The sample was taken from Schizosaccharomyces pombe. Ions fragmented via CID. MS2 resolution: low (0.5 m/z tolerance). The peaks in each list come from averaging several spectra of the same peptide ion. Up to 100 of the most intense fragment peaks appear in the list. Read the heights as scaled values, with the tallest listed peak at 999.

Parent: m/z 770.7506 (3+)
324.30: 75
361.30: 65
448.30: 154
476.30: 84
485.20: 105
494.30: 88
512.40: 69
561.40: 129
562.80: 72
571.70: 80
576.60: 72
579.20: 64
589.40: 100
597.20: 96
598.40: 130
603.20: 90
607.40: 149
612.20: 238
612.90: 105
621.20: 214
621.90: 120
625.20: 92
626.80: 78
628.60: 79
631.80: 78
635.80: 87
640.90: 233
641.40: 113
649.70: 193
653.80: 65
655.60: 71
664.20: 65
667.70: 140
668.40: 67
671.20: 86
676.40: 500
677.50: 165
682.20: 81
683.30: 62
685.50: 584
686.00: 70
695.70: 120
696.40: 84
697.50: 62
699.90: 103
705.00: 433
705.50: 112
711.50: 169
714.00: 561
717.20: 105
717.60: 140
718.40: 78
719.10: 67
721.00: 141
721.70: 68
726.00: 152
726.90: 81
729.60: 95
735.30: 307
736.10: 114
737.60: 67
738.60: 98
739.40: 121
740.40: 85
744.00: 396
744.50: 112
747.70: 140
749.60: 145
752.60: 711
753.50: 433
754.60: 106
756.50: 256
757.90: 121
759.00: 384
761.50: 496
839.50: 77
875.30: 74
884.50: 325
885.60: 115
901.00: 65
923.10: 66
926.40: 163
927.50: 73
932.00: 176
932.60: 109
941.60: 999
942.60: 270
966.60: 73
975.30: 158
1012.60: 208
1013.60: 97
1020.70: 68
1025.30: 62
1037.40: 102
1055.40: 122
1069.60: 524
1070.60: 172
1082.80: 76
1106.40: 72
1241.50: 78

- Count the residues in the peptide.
  It has 23 residues.

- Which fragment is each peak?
  y3 +TLK = 361.30, y4 +S = 448.30, y5 +I = 561.40, y8 +LPI = 884.50, y9 +G = 941.60, y10 +A = 1012.60, y11 +G = 1069.60, y13++ +SV = 628.60, y14++ +A = 664.20, b10 = 1055.40, b11++ +S = 571.70, b12 +V = 1241.50, b12++ = 621.20, b13++ +G = 649.70, b14++ +A = 685.50, b15++ +G = 714.00, b19++ = 932.00, b10-H2O = 1037.40, b11-H2O++ = 562.80, b13-H2O++ = 640.90, b14-H2O++ = 676.40, b15-H2O++ = 705.00, b16-H2O++ = 761.50, y8 13C = 885.60, y9 13C = 942.60, y10 13C = 1013.60, y11 13C = 1070.60

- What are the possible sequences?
  ESGALLM(ox)HEASVGAGLPIISTLK
Estimated confidence: 99%

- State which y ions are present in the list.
  y3, y4, y5, y8, y9, y10, y11, y13 and y14.

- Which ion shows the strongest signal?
  The annotation at m/z 941.60 is y9, which stands for the last 9 residues (GLPIISTLK), charge 1+.

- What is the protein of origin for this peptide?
  Homoserine dehydrogenase (hom6, O94671), residues 142 to 164.

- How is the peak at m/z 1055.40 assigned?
  m/z 1055.40 is b10: the first 10 residues (ESGALLMHEA), charge 1+.